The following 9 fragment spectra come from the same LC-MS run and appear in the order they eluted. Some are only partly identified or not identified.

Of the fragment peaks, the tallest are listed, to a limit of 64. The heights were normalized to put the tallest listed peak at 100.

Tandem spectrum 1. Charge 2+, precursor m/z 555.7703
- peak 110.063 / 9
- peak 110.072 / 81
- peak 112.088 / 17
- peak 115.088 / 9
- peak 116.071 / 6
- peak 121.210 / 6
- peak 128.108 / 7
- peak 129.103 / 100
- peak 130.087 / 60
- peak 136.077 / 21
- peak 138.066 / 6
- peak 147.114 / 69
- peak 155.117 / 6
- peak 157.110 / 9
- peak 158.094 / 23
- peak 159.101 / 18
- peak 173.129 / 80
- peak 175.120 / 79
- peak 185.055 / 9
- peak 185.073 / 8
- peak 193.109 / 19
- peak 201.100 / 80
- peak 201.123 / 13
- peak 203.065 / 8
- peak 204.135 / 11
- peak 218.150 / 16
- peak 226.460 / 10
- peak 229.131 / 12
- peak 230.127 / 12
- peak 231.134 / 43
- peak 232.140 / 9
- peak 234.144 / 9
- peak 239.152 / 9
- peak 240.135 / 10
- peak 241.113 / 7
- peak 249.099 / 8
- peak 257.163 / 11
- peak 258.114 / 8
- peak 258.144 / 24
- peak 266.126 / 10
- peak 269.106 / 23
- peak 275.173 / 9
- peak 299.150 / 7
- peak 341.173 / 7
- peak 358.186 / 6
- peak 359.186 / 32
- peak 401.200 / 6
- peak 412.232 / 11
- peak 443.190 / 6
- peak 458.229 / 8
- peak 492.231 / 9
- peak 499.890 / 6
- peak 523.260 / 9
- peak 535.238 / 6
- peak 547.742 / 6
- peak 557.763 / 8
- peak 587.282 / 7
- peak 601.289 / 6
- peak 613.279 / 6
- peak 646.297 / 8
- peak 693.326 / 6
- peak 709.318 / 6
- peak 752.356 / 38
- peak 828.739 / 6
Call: unknown

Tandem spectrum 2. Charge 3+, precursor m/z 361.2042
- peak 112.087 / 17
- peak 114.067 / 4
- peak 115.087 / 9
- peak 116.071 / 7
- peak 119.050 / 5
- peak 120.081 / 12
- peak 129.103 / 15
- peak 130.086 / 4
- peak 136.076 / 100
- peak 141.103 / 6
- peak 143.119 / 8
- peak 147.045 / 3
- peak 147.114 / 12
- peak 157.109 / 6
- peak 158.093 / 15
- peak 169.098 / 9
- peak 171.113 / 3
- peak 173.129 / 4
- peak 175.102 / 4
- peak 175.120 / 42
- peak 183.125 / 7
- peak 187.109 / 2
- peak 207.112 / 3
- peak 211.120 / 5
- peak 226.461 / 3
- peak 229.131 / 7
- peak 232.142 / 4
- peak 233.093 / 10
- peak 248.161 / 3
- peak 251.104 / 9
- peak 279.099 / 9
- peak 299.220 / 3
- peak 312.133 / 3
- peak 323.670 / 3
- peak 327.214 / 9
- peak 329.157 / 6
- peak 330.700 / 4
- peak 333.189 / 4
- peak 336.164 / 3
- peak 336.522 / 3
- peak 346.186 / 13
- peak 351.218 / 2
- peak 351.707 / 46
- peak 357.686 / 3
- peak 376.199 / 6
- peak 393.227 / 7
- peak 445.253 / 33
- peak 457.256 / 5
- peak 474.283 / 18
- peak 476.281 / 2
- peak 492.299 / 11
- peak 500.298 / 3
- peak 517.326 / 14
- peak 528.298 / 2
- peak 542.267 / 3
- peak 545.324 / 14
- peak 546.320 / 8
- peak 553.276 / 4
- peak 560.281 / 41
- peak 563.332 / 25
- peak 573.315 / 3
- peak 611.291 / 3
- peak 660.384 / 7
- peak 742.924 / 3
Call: no reliable match

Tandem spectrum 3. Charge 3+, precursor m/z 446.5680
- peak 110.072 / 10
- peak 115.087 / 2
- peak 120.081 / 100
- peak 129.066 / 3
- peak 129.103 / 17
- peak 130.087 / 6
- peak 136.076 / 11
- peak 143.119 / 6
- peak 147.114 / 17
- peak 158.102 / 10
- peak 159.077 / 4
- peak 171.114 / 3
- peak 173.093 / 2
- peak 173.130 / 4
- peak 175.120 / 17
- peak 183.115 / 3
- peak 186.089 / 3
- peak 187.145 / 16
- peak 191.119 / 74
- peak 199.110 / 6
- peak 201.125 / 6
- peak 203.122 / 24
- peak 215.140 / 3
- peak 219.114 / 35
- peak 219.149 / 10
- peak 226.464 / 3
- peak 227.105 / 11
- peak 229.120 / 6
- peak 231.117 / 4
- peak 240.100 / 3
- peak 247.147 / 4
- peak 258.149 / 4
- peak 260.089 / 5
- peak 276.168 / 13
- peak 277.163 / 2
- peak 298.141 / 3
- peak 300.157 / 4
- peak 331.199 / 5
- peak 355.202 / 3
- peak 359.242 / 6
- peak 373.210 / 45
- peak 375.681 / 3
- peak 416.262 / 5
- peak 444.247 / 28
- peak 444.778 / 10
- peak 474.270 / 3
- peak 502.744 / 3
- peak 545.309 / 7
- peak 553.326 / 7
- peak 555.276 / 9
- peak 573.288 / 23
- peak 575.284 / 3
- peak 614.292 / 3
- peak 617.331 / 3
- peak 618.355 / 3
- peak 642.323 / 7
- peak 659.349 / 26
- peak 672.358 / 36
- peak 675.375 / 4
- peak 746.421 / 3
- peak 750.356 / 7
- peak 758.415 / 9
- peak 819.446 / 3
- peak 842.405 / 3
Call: not identified

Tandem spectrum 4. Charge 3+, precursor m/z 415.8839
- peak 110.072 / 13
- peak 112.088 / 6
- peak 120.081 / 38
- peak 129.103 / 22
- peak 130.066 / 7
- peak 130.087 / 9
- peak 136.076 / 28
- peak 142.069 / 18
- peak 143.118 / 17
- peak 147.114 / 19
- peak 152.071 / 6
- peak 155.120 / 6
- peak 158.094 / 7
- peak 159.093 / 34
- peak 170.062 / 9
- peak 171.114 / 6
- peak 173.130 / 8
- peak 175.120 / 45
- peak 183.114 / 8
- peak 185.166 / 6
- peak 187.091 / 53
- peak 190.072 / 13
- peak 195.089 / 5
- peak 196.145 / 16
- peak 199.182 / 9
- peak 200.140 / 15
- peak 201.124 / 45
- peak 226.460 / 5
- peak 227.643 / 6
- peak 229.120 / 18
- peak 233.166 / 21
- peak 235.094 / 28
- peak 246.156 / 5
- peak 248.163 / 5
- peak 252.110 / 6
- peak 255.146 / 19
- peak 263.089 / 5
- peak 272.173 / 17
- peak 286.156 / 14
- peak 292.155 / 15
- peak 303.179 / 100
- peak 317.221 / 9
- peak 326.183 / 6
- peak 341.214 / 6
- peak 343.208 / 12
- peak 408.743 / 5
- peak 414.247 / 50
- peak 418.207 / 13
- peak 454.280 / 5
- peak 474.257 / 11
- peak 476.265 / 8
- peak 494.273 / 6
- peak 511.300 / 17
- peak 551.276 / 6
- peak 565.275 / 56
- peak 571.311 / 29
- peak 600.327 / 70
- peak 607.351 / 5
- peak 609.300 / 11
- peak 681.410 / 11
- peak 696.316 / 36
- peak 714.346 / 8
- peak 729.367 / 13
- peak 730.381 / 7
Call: no peptide assigned

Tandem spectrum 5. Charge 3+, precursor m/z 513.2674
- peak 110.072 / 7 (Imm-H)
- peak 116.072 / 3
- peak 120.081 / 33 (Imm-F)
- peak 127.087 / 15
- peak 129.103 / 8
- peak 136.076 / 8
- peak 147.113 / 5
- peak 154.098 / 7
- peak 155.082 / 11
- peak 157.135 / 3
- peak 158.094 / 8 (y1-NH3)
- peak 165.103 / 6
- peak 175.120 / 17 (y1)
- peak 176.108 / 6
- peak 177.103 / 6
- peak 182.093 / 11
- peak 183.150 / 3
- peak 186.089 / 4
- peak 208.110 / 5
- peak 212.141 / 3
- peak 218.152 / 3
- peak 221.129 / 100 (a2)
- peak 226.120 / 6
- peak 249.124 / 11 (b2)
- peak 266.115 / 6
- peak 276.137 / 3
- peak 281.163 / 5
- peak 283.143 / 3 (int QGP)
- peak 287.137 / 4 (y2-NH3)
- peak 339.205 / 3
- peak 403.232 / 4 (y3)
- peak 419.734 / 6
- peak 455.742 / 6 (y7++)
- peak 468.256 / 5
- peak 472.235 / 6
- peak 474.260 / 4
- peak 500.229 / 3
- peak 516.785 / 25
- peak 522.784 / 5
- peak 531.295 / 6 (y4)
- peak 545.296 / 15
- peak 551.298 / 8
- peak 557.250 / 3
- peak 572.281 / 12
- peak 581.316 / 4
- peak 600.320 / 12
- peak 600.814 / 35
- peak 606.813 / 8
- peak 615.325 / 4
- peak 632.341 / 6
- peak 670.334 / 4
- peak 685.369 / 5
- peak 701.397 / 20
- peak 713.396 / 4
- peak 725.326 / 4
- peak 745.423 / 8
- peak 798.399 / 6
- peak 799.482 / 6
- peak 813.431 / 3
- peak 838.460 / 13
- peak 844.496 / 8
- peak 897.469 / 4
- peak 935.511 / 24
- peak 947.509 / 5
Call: TFQGPPHEIQVER
Match confidence: 0.35

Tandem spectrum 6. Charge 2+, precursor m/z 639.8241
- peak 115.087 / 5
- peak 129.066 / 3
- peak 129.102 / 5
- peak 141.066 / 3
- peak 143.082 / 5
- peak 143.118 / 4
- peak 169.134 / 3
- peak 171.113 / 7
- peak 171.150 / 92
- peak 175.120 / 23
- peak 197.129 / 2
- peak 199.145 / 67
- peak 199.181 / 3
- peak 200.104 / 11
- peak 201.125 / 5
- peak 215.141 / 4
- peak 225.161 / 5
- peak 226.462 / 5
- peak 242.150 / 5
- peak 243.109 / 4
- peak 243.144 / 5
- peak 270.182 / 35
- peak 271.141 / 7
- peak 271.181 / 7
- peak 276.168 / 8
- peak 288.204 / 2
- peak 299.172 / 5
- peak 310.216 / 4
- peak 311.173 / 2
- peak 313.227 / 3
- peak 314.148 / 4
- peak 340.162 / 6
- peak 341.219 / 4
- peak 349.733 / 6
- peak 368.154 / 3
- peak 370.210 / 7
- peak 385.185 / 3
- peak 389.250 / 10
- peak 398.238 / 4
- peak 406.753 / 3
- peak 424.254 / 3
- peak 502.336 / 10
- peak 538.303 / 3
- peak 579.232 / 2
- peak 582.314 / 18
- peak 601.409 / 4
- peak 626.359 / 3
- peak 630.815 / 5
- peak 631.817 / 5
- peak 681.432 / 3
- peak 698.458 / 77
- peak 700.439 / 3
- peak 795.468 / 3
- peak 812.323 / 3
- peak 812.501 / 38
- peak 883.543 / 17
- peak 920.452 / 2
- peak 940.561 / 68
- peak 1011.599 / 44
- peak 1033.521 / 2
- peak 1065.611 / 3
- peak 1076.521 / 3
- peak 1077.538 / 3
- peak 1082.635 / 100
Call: unassigned

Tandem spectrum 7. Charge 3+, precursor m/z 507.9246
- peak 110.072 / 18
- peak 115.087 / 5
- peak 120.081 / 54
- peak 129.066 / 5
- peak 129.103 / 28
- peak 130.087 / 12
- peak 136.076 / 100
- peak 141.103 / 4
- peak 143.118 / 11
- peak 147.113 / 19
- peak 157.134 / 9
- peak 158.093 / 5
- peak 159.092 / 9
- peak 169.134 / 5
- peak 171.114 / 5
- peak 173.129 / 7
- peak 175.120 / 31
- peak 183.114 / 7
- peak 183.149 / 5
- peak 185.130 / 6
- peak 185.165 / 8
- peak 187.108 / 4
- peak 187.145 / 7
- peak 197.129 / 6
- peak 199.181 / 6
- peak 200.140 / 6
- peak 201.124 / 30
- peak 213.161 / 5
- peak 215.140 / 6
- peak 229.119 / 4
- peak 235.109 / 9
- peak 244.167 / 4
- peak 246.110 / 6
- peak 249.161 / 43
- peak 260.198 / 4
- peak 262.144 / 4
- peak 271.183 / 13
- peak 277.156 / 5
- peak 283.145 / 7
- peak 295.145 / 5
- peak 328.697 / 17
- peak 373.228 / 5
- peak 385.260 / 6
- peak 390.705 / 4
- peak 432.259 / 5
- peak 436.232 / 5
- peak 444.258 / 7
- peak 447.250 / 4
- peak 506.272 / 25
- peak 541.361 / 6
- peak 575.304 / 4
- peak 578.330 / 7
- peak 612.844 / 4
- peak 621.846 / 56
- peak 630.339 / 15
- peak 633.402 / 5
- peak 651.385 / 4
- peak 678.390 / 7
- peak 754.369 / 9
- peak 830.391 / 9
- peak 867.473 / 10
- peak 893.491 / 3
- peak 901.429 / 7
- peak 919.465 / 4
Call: not identified

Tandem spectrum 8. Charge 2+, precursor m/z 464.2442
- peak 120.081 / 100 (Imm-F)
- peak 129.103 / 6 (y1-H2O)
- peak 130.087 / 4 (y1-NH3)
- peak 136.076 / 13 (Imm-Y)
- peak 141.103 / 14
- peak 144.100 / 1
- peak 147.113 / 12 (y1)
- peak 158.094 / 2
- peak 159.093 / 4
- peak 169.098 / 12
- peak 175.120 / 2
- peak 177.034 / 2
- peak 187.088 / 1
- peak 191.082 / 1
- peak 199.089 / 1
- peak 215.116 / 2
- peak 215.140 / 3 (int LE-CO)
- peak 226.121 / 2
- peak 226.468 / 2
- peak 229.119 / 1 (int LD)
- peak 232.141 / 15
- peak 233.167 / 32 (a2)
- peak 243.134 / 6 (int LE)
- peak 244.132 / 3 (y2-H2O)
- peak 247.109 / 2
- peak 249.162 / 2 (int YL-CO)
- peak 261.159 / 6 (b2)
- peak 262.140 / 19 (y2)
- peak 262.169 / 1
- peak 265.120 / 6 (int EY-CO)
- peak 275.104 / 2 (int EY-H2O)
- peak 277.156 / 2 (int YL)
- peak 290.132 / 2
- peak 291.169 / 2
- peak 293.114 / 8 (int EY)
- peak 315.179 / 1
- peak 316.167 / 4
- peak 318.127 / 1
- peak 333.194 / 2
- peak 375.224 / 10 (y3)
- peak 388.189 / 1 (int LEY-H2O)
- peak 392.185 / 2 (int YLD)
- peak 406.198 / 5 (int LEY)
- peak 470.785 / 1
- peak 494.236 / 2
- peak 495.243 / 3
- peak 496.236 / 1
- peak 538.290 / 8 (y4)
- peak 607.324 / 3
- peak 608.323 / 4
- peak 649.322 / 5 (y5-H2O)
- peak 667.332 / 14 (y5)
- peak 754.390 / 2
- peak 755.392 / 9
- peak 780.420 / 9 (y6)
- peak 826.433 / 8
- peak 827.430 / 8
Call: FLEYLDK
Match confidence: 0.95
Molecular formula: C45H66N8O13
Share of listed intensity explained: 70%
Bond coverage: 6 of 6
Residues whose order the peaks leave open: none

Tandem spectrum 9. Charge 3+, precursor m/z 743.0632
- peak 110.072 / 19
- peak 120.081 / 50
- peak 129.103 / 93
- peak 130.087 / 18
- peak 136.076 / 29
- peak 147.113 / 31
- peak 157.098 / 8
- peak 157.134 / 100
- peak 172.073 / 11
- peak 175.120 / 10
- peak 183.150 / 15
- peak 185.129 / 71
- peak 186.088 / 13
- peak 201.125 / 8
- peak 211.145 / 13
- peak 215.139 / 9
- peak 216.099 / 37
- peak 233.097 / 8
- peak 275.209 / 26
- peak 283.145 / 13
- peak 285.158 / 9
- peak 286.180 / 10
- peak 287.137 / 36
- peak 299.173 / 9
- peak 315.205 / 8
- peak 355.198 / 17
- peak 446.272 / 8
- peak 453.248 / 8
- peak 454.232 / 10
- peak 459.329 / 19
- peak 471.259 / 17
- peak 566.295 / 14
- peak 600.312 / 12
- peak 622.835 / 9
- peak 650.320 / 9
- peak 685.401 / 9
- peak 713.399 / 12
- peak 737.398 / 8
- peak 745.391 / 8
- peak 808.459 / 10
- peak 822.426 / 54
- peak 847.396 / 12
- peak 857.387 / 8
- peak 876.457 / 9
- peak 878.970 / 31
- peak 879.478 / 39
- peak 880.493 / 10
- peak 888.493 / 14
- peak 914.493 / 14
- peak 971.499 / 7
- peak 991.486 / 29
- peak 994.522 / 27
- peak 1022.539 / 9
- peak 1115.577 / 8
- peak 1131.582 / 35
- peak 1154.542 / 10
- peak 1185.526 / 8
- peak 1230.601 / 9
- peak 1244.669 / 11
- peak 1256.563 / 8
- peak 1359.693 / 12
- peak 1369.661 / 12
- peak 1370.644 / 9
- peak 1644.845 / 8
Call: none found
Several fragments fit a peptide of similar m/z: LAFYDYIGNNPAK/2 at m/z 743.37, with 147.113: y1, 185.129: b2, 315.205: y3, 600.312: y6, 713.399: y7, 876.457: y8, 991.486: y9, 1154.542: y10

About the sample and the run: The proteins underwent trypsin digestion. Precursor fragmentation: HCD.